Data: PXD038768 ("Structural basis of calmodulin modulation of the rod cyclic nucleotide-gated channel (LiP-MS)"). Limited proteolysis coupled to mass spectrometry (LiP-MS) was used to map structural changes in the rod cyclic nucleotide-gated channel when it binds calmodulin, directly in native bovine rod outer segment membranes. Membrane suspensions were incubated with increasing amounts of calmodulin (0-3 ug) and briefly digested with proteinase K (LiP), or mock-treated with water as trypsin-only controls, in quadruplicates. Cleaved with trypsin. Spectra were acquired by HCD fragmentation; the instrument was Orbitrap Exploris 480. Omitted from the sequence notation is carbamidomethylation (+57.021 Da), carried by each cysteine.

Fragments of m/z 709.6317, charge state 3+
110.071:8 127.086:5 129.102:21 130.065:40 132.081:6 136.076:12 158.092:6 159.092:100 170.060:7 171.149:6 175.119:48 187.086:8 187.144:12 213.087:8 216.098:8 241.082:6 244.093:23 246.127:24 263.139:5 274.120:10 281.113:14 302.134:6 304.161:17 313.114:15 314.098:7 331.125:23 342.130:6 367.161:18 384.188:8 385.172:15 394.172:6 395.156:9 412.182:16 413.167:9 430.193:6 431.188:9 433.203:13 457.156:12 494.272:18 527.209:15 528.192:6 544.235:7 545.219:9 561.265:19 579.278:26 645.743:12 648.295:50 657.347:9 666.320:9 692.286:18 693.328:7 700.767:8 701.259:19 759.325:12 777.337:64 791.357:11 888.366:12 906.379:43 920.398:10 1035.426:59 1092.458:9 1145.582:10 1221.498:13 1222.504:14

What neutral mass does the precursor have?
2125.873 Da; that is (m/z − 1.00728) times 3.

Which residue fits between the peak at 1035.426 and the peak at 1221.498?
A gap of 186.072 fits tryptophan (W), residue mass 186.079.

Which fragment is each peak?
175.12 y(1) +R | 304.16 y(2) +E | 433.20 y(3) +E | 561.27 y(4) +Q | 648.30 y(5) +S | 777.34 y(6) +E | 906.38 y(7) +E | 1092.46 y(8) +W | 579.28 b(5) | 791.36 b(7) +PD | 920.40 b(8) +E | 1035.43 b(9) +D | 1221.50 b(10) +W | 158.09 y(1)-NH3 | 544.24 y(4)-NH3 | 759.33 y(6)-H2O | 888.37 y(7)-H2O | 213.09 PD internal | 216.10 SQ internal | 342.13 EPD internal | 457.16 PDED internal | 136.08 imm(Y) | 159.09 imm(W) | 1222.50 b(10) iso1

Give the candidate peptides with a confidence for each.
KGTYEPDEDWEESQEER (0.99)

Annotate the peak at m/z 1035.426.
The peak at m/z 1035.426 is assigned to b(9), which represents the first 9 residues (KGTYEPDED), charge 1+.

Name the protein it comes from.
Aquaporin-5 (AQP5, F1N5Z0), residues 364 to 380.